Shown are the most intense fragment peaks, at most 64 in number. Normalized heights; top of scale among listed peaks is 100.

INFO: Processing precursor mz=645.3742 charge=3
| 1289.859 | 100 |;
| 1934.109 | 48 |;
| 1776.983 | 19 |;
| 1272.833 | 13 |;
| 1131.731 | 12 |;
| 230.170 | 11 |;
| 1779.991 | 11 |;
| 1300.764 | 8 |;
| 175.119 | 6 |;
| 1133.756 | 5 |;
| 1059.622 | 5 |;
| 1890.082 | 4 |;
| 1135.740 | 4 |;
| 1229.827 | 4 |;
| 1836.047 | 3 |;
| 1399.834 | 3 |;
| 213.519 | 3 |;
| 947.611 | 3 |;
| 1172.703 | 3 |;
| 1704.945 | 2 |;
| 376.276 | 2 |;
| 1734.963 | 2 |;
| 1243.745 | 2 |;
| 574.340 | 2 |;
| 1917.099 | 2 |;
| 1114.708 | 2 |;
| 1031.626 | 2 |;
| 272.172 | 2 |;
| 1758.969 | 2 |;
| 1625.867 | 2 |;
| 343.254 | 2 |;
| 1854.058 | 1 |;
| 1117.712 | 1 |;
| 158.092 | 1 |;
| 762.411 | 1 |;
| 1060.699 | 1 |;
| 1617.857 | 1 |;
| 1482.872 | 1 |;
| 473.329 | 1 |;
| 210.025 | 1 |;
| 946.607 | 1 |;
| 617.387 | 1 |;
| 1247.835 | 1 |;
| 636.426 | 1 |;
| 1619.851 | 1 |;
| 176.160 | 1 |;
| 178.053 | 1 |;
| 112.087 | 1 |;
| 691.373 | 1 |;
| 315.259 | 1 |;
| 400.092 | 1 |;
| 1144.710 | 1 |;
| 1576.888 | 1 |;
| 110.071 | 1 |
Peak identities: 175.119 [y1 +R], 691.373 [y7], 762.411 [y8 +A], 1576.888 [y14], 1059.622 [b7], 1172.703 [b8 +L], 1243.745 [b9 +A], 1300.764 [b10 +G], 1399.834 [b11 +V], 158.092 [y1-NH3], 1482.872 [b12-H2O], 1031.626 [a7], 1144.710 [a8], 1934.109 [precursor], 112.087 [imm(R-NH3)], 230.170 [cleaved tag]
Possible peptides:
#1 [TMT6plex]-GAGK[TMT6plex]GTELAGVTTTGR | 0.90
Share of listed intensity explained: 30% | Bonds covered: 7 of 15 | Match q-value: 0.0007 | Source protein: Solute carrier family 22 member 23 (SLC22A23, A1A5C7) | Protein positions: 130-145

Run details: The sample originates from Homo sapiens. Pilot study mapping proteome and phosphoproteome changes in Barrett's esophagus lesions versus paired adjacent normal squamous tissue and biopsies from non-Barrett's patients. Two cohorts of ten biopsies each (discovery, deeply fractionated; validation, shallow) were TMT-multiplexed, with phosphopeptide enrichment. The sample: material: esophageal biopsy; multiplexed: Barrett's esophagus, paired adjacent normal and non-Barrett's control biopsies. For digestion, trypsin was used. Note that the instrument was Q Exactive HF-X. Processing: isotope clusters collapsed and converted to charge 1; other peaks left as measured.